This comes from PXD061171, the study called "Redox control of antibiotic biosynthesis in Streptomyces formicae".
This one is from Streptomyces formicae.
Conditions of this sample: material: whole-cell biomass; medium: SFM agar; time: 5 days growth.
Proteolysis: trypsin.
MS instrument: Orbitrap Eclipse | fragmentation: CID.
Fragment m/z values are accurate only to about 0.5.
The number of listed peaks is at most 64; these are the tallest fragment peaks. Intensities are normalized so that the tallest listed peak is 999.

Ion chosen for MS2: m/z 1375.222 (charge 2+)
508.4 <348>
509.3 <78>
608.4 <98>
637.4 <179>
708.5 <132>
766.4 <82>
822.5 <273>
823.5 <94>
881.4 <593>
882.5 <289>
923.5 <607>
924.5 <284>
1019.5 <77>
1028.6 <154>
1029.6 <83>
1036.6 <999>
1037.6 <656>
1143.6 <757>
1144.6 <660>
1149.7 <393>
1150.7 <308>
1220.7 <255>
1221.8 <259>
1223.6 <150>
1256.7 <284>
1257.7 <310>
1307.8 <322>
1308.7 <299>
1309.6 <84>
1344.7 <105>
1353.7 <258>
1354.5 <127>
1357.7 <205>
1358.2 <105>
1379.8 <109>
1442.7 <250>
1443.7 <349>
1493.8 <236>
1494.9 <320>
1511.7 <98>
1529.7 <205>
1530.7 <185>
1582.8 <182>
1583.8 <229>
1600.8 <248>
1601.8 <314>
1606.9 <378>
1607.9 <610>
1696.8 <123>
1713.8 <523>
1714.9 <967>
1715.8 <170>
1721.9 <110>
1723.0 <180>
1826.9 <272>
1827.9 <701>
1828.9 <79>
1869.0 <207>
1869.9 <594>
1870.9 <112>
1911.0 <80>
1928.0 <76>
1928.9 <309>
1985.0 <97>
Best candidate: [TMTpro]-TTTGTDFDLDASAILTNAEGK[TMTpro]
Confidence in the match: high
Next best: none
Cleavages seen: 15 of 20 | Protein: Tellurium resistance protein TerD (KY5_2444c, A0A291Q782) | Taxon: Streptomyces formicae | Observed mass: 2748.429 Da
Marked peaks: 508.4 y2, 509.3 y2 isotope, 608.4 b3, 637.4 y3, 708.5 y4, 766.4 b5, 822.5 y5, 823.5 y5 isotope, 881.4 b6, 882.5 b6 isotope, 923.5 y6, 924.5 y6 isotope, 1019.5 y7-NH3, 1028.6 b7, 1029.6 b7 isotope, 1036.6 y7, 1037.6 y7 isotope, 1143.6 b8, 1144.6 b8 isotope, 1149.7 y8, 1150.7 y8 isotope, 1220.7 y9, 1256.7 b9, 1307.8 y10, 1308.7 y10 isotope, 1353.7 b10-H2O, 1354.5 b10-H2O isotope, 1442.7 b11, 1493.8 y12, 1511.7 b12-H2O, 1529.7 b12, 1530.7 b12 isotope, 1582.8 b13-H2O, 1600.8 b13, 1606.9 y13, 1713.8 b14, 1721.9 y14, 1826.9 b15, 1869.0 y15, 1928.0 b16